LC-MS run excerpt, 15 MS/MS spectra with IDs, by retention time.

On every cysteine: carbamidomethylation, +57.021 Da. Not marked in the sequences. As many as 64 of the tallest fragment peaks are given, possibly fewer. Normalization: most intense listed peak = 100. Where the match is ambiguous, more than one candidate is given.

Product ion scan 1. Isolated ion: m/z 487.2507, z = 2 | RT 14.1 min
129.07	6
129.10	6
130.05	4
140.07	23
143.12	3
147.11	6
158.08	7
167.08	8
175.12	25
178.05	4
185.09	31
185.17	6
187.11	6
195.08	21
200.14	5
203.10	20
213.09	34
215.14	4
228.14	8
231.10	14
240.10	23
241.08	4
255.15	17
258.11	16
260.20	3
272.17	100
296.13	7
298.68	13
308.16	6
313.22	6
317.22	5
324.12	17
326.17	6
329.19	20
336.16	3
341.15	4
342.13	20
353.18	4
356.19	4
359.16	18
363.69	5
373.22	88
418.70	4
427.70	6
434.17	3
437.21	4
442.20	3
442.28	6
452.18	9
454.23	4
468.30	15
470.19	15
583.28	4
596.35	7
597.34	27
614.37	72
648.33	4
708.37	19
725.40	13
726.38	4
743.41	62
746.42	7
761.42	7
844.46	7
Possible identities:
#1 ETEQLTPR: confident
Protein match: DNA-directed RNA polymerase subunit beta (rpoB, Q1Q128)
Assigned peaks:
175.12 → y1
203.10 → a2
213.09 → b2-18
215.14 → int LT
231.10 → b2
240.10 → int EQ-18
255.15 → y2-17
258.11 → int EQ
272.17 → y2
298.68 → y5-18^2
341.15 → int TEQ-18
342.13 → b3-18
356.19 → y3-17
359.16 → int TEQ
363.69 → y6-17^2
373.22 → y3
468.30 → y4-18
470.19 → b4-18
583.28 → b5-18
596.35 → y5-18
597.34 → y5-17
614.37 → y5
725.40 → y6-18
726.38 → y6-17
743.41 → y6
844.46 → y7

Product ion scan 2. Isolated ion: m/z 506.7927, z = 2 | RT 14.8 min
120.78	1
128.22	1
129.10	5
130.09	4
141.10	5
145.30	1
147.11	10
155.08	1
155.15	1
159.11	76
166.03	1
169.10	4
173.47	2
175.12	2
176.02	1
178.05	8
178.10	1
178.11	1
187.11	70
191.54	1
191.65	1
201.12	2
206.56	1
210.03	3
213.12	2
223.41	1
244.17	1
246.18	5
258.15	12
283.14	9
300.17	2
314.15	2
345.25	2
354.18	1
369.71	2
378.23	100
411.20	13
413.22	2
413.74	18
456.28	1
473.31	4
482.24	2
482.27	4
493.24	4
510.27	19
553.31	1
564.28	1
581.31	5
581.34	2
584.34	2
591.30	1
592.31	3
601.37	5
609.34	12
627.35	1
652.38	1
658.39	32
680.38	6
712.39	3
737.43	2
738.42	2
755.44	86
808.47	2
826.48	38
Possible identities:
#1 SVAPGQQVVK: confident
Protein match: Signal recognition particle protein (Ffh, Q1Q248)
Assigned peaks:
129.10 → y1-18
130.09 → y1-17
147.11 → y1
155.08 → int PG
159.11 → a2
169.10 → b2-18
187.11 → b2
246.18 → y2
258.15 → b3
283.14 → int PGQ
314.15 → int GQQ
345.25 → y3
354.18 → int APGQ
369.71 → y7-17^2
378.23 → y7^2
411.20 → int PGQQ
413.22 → int GQQV
413.74 → y8^2
456.28 → y4-17
473.31 → y4
510.27 → int PGQQV
584.34 → y5-17
601.37 → y5
609.34 → int PGQQVV
658.39 → y6
738.42 → y7-17
755.44 → y7
826.48 → y8

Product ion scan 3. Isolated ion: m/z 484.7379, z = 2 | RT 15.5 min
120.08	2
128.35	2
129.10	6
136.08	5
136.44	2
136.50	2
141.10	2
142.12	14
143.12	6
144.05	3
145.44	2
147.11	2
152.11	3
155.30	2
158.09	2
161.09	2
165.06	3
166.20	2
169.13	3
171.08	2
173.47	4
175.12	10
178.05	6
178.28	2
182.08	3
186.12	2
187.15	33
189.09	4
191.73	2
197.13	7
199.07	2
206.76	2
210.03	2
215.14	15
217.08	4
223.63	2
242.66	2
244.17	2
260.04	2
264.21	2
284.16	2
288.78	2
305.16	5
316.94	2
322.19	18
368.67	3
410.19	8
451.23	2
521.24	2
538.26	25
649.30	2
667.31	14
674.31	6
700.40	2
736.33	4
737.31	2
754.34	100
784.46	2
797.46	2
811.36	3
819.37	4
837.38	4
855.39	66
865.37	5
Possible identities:
#1 ITSESEFR: confident
Assigned peaks:
120.08 → imm(F)
158.09 → y1-17
161.09 → int TS-28
171.08 → int TS-18
175.12 → y1
187.15 → a2
189.09 → int TS
197.13 → b2-18
199.07 → int SE-18
215.14 → b2
217.08 → int SE
284.16 → b3-18
305.16 → y2-17
322.19 → y2
368.67 → y6-18^2
451.23 → y3
521.24 → y4-17
538.26 → y4
649.30 → y5-18
667.31 → y5
736.33 → y6-18
737.31 → y6-17
754.34 → y6
837.38 → y7-18
855.39 → y7

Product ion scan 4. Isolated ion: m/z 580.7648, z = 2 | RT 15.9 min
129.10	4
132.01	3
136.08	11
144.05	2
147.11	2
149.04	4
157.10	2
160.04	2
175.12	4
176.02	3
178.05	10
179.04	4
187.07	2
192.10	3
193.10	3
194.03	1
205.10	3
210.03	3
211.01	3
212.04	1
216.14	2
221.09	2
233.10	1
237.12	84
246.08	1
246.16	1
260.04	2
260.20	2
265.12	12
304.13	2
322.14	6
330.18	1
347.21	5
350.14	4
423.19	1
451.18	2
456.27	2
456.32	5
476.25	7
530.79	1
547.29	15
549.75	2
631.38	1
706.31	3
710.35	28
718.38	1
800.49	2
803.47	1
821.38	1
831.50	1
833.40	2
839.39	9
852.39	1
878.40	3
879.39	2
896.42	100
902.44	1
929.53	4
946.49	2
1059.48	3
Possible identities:
#1 TYGEYAETAR: confident
Protein match: Putative oxygen sensitive ribonucleoside triphosphate reductase NrdD (nrdD, Q1PZG5)
Assigned peaks:
136.08 → imm(Y)
175.12 → y1
187.07 → int GE
193.10 → int YG-28
221.09 → int YG
237.12 → a2
246.16 → y2
265.12 → b2
304.13 → b3-18
322.14 → b3
330.18 → y3-17
347.21 → y3
350.14 → int YGE
423.19 → a4
451.18 → b4
476.25 → y4
547.29 → y5
710.35 → y6
821.38 → y7-18
839.39 → y7
878.40 → y8-18
879.39 → y8-17
896.42 → y8
1059.48 → y9

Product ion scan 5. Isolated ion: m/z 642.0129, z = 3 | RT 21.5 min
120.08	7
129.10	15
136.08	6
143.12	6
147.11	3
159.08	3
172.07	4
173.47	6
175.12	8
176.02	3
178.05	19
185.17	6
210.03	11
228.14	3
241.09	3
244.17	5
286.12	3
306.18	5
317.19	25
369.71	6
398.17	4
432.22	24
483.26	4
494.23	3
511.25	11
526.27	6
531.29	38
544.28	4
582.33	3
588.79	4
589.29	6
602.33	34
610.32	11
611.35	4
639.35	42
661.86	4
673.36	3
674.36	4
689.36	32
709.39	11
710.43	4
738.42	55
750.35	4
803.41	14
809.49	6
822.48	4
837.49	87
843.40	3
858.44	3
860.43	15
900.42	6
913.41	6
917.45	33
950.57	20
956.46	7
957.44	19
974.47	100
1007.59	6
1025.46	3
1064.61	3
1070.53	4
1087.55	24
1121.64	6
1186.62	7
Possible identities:
#1 KPGENIVVIGGGNSAVDAAR: confident
Protein match: Putative NAD(P) oxidoreductase, FAD-containing subunit (KsCSTR_29670, Q1Q5P1)
Assigned peaks:
159.08 → int SA
172.07 → int GN
175.12 → y1
228.14 → int NI
286.12 → int GGGN
317.19 → y3
369.71 → b7^2
398.17 → int PGEN
432.22 → y4
511.25 → int PGENI
526.27 → b5
531.29 → y5
544.28 → y12^2
602.33 → y6
610.32 → int PGENIV
611.35 → a6
639.35 → b6
661.86 → b14^2
689.36 → y7
710.43 → a7
738.42 → b7
803.41 → y8
809.49 → a8
837.49 → b8
843.40 → y9-17
860.43 → y9
900.42 → y10-17
917.45 → y10
950.57 → b9
956.46 → y11-18
957.44 → y11-17
974.47 → y11
1007.59 → b10
1064.61 → b11
1070.53 → y12-17
1087.55 → y12
1121.64 → b12
1186.62 → y13

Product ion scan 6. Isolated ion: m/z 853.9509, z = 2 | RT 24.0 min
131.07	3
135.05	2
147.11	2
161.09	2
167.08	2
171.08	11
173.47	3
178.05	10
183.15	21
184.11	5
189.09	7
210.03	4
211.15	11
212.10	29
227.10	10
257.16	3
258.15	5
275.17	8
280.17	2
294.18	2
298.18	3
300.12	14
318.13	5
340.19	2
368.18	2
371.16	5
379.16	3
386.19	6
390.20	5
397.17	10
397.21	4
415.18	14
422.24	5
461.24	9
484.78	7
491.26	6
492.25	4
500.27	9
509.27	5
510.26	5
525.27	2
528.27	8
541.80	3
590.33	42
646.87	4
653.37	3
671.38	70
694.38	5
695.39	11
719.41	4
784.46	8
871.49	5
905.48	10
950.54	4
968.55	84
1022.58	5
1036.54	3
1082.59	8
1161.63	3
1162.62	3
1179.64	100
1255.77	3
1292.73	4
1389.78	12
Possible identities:
#1 STEPLPNPSLPIADQK: confident
Assigned peaks:
147.11 → y1
161.09 → a2
171.08 → b2-18
183.15 → int PL-28
184.11 → int PN-28
189.09 → b2
211.15 → int PL
212.10 → int PN
227.10 → int EP
257.16 → y2-18
258.15 → y2-17
275.17 → y2
280.17 → int PSL-18
298.18 → int PSL
300.12 → b3-18
318.13 → b3
340.19 → int EPL
390.20 → y3
397.17 → b4-18
397.21 → int PIAD
415.18 → b4
422.24 → int PLPN
461.24 → y4
484.78 → y9^2
500.27 → a5
509.27 → int PNPSL
510.26 → b5-18
525.27 → int PIADQ
528.27 → b5
541.80 → y10^2
590.33 → y11^2
646.87 → y12^2
653.37 → y6-18
671.38 → y6
695.39 → y13^2
784.46 → y7
871.49 → y8
950.54 → y9-18
968.55 → y9
1036.54 → b10
1082.59 → y10
1161.63 → y11-18
1162.62 → y11-17
1179.64 → y11
1292.73 → y12
1389.78 → y13

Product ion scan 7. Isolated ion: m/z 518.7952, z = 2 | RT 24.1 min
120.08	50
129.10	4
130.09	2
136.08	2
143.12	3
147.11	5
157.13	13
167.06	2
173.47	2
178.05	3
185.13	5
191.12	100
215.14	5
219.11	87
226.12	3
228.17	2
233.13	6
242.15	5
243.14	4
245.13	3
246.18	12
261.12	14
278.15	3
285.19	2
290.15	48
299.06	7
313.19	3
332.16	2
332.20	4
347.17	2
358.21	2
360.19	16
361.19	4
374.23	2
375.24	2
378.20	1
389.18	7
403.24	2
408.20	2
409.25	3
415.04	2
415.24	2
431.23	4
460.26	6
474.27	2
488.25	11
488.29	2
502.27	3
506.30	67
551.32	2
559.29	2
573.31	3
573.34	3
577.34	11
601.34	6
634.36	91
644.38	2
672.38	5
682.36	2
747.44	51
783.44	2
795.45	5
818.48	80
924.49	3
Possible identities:
#1 AFALGAPYVK: confident
Protein match: Glutamate synthase (NADPH) large chain (KsCSTR_24380, Q1Q3W5)
Assigned peaks:
120.08 → imm(F)
129.10 → y1-18
130.09 → y1-17
136.08 → imm(Y)
147.11 → y1
157.13 → int AL-28
185.13 → int AL
191.12 → a2
219.11 → b2
226.12 → int GAP
228.17 → y2-18
233.13 → int PY-28
242.15 → int ALG
246.18 → y2
261.12 → int PY
290.15 → b3
313.19 → int ALGA
332.16 → int APY
332.20 → int FAL
360.19 → int PYV
374.23 → y7^2
375.24 → a4
389.18 → int GAPY
403.24 → b4
409.25 → y3
431.23 → int APYV
460.26 → b5
488.29 → y4-18
506.30 → y4
577.34 → y5
634.36 → y6
747.44 → y7
818.48 → y8

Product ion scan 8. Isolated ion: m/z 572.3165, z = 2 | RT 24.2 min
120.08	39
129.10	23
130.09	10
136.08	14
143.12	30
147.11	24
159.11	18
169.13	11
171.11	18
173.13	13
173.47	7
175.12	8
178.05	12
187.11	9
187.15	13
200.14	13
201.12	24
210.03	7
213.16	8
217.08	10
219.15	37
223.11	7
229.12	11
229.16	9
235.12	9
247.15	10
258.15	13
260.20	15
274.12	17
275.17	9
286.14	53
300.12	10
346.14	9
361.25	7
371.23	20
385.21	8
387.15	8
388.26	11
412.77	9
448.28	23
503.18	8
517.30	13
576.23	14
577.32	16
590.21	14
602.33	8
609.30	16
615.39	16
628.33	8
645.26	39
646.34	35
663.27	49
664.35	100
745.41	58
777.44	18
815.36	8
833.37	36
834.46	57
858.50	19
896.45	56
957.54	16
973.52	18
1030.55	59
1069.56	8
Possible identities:
#1 IGDIVEELQK: confident
Protein match: Chromosome partition protein Smc (smc, Q1PZG8)
Assigned peaks:
129.10 → y1-18
130.09 → y1-17
143.12 → a2
147.11 → y1
171.11 → b2
258.15 → a3
275.17 → y2
286.14 → b3
371.23 → y3-17
385.21 → int GDIV
388.26 → y3
517.30 → y4
628.33 → y5-18
646.34 → y5
745.41 → y6
858.50 → y7
973.52 → y8
1030.55 → y9

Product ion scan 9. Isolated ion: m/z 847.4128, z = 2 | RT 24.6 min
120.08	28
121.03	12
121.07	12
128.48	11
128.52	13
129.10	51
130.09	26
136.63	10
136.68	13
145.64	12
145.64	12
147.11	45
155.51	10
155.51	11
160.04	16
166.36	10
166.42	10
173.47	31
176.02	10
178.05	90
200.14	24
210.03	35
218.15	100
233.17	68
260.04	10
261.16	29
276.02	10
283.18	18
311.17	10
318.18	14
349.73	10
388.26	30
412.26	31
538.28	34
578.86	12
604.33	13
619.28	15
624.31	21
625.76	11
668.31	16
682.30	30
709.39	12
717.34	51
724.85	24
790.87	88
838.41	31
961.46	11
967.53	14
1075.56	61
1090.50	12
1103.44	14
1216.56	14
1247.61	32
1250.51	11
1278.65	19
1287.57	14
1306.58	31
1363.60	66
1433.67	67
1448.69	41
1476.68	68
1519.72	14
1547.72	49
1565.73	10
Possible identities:
#1 IFGEGDWRESEGIAK: confident
Protein match: 50S ribosomal protein L17 (rplQ, Q1Q167)
Assigned peaks:
120.08 → imm(F)
129.10 → y1-18
130.09 → y1-17
147.11 → y1
200.14 → y2-18
218.15 → y2
233.17 → a2
261.16 → b2
318.18 → b3
388.26 → y4
538.28 → y9^2
604.33 → y6
619.28 → b6
624.31 → y11^2
682.30 → b12^2
717.34 → y13^2
790.87 → y14^2
838.41 → p-18^2
961.46 → b8
1075.56 → y9
1090.50 → b9
1247.61 → y11
1306.58 → b11
1363.60 → b12
1433.67 → y13
1448.69 → a13
1476.68 → b13
1519.72 → a14
1547.72 → b14

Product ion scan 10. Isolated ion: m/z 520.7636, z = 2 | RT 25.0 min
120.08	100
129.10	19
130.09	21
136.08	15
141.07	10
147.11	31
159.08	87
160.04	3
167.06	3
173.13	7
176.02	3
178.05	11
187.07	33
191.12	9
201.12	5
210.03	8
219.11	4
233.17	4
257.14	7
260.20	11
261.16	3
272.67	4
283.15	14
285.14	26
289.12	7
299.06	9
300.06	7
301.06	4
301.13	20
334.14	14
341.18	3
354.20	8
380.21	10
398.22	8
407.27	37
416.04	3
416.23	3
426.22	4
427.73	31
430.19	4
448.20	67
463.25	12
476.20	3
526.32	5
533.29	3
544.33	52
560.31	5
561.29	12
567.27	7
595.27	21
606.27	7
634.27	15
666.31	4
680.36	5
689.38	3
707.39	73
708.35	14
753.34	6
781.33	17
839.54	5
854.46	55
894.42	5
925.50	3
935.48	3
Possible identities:
#1 DAFYHFLK: confident
Protein match: Amidohydrolase (KsCSTR_08220, Q1PZA6)
Assigned peaks:
120.08 → imm(F)
129.10 → y1-18
130.09 → y1-17
136.08 → imm(Y)
147.11 → y1
159.08 → a2
187.07 → b2
191.12 → int AF-28
219.11 → int AF
233.17 → int FL-28
257.14 → int HF-28
260.20 → y2
261.16 → int FL
272.67 → y4^2
285.14 → int HF
301.13 → int YH
334.14 → b3
354.20 → y5^2
398.22 → int HFL
407.27 → y3
427.73 → y6^2
448.20 → int FYH
463.25 → y7^2
526.32 → y4-18
544.33 → y4
561.29 → int YHFL
595.27 → int FYHF
606.27 → a5
634.27 → b5
707.39 → y5
753.34 → a6
781.33 → b6
854.46 → y6
894.42 → b7
925.50 → y7

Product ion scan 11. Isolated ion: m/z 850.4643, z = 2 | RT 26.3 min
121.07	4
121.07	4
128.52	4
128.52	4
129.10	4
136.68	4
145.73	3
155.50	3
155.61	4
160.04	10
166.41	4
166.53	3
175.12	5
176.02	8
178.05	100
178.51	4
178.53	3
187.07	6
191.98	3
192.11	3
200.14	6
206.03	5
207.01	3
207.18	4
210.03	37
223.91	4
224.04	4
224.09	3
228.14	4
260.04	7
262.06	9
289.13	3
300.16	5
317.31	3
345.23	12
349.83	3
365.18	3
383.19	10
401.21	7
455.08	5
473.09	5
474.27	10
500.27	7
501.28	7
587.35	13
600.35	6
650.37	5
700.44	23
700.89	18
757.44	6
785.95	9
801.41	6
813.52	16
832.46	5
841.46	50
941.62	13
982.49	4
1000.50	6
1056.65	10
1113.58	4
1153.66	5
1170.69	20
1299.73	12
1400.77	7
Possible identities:
#1 EGLTENDKILLEGLR: confident
Assigned peaks:
175.12 → y1
187.07 → b2
300.16 → b3
345.23 → y3
383.19 → b4-18
401.21 → b4
474.27 → y4
587.35 → y5
650.37 → y11^2
700.44 → y6
700.89 → y12^2
757.44 → y13^2
785.95 → y14^2
813.52 → y7
841.46 → p-18^2
941.62 → y8
982.49 → b9-18
1000.50 → b9
1056.65 → y9
1113.58 → b10
1153.66 → y10-17
1170.69 → y10
1299.73 → y11
1400.77 → y12

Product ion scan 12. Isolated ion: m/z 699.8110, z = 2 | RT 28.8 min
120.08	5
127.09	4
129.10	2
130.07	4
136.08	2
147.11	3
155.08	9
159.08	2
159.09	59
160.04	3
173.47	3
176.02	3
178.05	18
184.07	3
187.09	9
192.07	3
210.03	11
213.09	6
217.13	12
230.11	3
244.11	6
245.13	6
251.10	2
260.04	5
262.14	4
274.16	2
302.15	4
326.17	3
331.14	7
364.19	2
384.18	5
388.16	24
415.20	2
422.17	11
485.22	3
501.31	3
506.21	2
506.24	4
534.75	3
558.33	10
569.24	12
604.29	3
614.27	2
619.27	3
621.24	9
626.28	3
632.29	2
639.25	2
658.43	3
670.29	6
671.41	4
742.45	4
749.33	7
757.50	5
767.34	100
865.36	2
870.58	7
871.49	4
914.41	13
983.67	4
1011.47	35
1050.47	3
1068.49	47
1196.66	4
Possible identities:
#1 SGWGPFPTFCDK: confident
Protein match: Methyltransferase type 11 domain-containing protein (KsCSTR_34860, Q1Q6X6)
Assigned peaks:
120.08 → imm(F)
127.09 → int GP-28
129.10 → y1-18
147.11 → y1
155.08 → int GP
159.09 → imm(W)
217.13 → int PF-28
244.11 → int GW
245.13 → int PF
262.14 → y2
302.15 → int GPF
331.14 → b3
384.18 → y6^2
388.16 → b4
422.17 → y3
485.22 → b5
506.21 → int PTFC
506.24 → y8^2
534.75 → y9^2
569.24 → y4
604.29 → a6
614.27 → b6-18
619.27 → y10-17^2
621.24 → int PTFCD
632.29 → b6
670.29 → y5
749.33 → y6-18
767.34 → y6
914.41 → y7
1011.47 → y8
1050.47 → y9-18
1068.49 → y9

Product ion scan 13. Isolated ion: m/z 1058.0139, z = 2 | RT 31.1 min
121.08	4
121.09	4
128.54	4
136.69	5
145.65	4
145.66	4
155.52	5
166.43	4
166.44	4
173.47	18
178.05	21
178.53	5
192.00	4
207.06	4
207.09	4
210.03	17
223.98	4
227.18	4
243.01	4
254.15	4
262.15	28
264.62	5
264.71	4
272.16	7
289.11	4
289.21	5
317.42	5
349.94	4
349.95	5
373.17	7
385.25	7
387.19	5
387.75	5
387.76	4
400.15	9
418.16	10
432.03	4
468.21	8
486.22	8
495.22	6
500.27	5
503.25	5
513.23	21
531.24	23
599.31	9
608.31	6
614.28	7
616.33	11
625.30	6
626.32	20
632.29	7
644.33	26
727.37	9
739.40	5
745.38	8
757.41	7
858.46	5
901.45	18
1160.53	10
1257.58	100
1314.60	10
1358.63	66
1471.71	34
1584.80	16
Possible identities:
#1 GSDSALLITPGSDYLFTDSR: fairly confident
Protein match: Putative Xaa-Pro aminopeptidase (X-Pro aminopeptidase aminopeptidase P II) (pepP, Q1Q0S3)
Assigned peaks:
227.18 → int LL
254.15 → int SAL-18
262.15 → y2
272.16 → int SAL
385.25 → int SALL
387.19 → int DSAL
400.15 → b5-18
418.16 → b5
503.25 → a6
513.23 → b6-18
531.24 → b6
616.33 → a7
625.30 → y5
626.32 → b7-18
644.33 → b7
739.40 → b8-18
757.41 → b8
858.46 → b9
901.45 → y7
1160.53 → y10
1257.58 → y11
1358.63 → y12
1471.71 → y13
1584.80 → y14

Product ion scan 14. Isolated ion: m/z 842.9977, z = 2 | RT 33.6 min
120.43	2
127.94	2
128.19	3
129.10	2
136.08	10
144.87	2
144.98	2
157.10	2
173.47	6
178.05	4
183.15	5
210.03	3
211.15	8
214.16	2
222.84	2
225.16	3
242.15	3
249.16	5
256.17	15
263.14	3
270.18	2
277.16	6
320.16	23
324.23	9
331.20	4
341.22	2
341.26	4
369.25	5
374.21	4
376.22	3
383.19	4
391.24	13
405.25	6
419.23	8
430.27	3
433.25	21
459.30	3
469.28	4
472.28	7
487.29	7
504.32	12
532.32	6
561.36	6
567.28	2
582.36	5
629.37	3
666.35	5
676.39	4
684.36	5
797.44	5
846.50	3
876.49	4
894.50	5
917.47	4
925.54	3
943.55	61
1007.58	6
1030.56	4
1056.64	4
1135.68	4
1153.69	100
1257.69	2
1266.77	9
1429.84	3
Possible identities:
#1 VGVYLPIPGIDTTVLK: confident
Protein match: Protein translocase subunit SecY (secY, Q1Q157)
Assigned peaks:
129.10 → a2
136.08 → imm(Y)
157.10 → b2
183.15 → int LP-28
211.15 → int LP
249.16 → int YL-28
256.17 → b3
263.14 → int VY
277.16 → int YL
320.16 → int GVY
324.23 → int LPI
341.26 → y3-18
374.21 → int YLP
376.22 → int VYL
383.19 → int PGID
391.24 → a4
419.23 → b4
433.25 → int GVYL
472.28 → y9^2
487.29 → int YLPI
504.32 → a5
532.32 → b5
561.36 → y5
629.37 → b6
676.39 → y6
846.50 → y8
925.54 → y9-18
943.55 → y9
1056.64 → y10
1135.68 → y11-18
1153.69 → y11
1266.77 → y12
1429.84 → y13

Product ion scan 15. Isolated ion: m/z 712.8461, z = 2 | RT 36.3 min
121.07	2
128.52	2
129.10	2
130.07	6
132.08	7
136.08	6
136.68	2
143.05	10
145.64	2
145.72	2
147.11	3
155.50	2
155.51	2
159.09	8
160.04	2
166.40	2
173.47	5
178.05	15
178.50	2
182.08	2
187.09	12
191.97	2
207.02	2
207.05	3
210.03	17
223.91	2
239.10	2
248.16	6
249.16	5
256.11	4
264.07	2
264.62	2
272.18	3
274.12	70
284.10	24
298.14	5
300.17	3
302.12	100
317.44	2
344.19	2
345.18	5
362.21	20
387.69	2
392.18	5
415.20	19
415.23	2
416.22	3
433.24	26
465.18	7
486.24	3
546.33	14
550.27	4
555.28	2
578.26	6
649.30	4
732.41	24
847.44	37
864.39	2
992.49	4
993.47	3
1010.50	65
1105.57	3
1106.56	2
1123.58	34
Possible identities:
#1 DWLYDWLANTK: confident
Assigned peaks:
129.10 → y1-18
136.08 → imm(Y)
147.11 → y1
159.09 → imm(W)
248.16 → y2
272.18 → int WL-28
274.12 → a2
284.10 → b2-18
300.17 → int WL
302.12 → b2
344.19 → y3-18
345.18 → y3-17
362.21 → y3
392.18 → int LYD
415.20 → b3
415.23 → y4-18
416.22 → y4-17
433.24 → y4
465.18 → int YDW
486.24 → int DWLA
546.33 → y5
550.27 → a4
578.26 → b4
732.41 → y6
847.44 → y7
992.49 → y8-18
993.47 → y8-17
1010.50 → y8
1105.57 → y9-18
1106.56 → y9-17
1123.58 → y9

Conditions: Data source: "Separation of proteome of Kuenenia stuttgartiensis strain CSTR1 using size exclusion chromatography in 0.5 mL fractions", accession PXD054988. The sample material stems from Candidatus Kuenenia stuttgartensis. Experimental condition: run type: fraction series; strain: CSTR1; material: cell extract; extract: size exclusion fraction F3 (0.5 mL); fraction: F3. enzyme=trypsin. MS instrument: Orbitrap Fusion | fragmentation: HCD.